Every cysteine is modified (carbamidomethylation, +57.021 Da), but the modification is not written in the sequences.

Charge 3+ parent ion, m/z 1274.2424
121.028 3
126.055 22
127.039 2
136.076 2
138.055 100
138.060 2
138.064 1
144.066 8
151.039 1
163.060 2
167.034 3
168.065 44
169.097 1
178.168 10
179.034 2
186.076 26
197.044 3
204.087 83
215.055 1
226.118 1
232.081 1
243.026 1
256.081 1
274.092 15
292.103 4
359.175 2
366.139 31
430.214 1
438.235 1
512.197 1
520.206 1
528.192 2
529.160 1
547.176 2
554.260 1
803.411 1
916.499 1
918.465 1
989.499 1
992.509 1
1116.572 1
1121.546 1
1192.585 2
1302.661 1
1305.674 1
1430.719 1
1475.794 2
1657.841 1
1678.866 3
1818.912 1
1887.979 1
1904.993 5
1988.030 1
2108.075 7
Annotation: {"immonium Y": 136.076, "HexNAc fragment": 138.055, "HexNAc fragment": 144.066, "HexNAc-2H2O": 168.065, "internal AP": 169.097, "HexNAc-H2O": 186.076, "HexNAc": 204.087, "b3": 359.175, "HexHexNAc": 366.139, "b4": 430.214, "HexHexNAcFuc": 512.197, "Hex2HexNAc": 528.192, "b7": 803.411, "b8": 916.499, "y7": 918.465, "y8": 989.499, "b10": 1116.572, "b11": 1302.661, "b12": 1430.719, "y12": 1475.794, "b14": 1657.841, "Y0": 1904.993, "Y1": 2108.075}
Potential peptides:
#1 LMNAPLYLAEWQNITK plus an N-glycan near 1915 Da; its composition is open, taking the precursor as the M+1 isotope peak - good, 90%
Observed mass: 3819.705 Da

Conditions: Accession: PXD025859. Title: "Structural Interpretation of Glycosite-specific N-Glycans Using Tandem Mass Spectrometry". Sample conditions: organism: Mus musculus; material: brain; treatment: untreated; extract: C18 desalting, MAX then HILIC glycopeptide enrichment. Proteins were subjected to digestion with trypsin. Instrument: Orbitrap Fusion Lumos (fragmentation by HCD).